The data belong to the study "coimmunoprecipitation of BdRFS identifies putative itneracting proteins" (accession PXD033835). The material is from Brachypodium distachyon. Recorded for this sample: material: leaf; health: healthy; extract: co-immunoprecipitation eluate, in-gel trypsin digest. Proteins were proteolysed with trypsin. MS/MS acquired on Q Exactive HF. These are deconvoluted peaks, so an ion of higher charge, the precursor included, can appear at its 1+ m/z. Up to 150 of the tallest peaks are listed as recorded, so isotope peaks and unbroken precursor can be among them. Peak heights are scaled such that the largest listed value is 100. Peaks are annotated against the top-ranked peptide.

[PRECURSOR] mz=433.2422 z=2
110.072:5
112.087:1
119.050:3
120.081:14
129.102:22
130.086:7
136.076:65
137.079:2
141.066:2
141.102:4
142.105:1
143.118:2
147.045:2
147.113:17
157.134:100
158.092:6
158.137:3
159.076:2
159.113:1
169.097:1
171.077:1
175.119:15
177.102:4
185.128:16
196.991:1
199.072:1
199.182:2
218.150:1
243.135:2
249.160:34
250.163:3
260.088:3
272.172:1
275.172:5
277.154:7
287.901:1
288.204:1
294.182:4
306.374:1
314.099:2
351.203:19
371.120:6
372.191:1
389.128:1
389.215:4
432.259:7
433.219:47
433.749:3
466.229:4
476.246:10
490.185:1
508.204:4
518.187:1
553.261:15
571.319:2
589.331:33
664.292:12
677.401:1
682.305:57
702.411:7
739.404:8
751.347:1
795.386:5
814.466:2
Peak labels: 147.113 (y1), 218.150 (y2), 275.172 (y3), 389.215 (y4), 476.246 (y5), 589.331 (y6), 702.411 (y7), 277.154 (b2), 129.102 (y1-H2O), 130.086 (y1-NH3), 372.191 (y4-NH3), 571.319 (y6-H2O), 249.160 (a2), 136.076 (Y immonium), 137.079 (Y immonium M+1), 250.163 (a2 M+1)
Rank 1: YLLSNGAK
P(correct): 0.99
Could also be: none close
PTMs: none; Calculated monoisotopic mass: 864.4705 Da; Precursor error: -0.8 ppm; Matched intensity: 36%; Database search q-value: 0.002; Source protein: Phosphoglycerate kinase (LOC100831948, I1HI25); Position in protein: 124-131; Organism: Brachypodium distachyon; Observed mass: 864.470 Da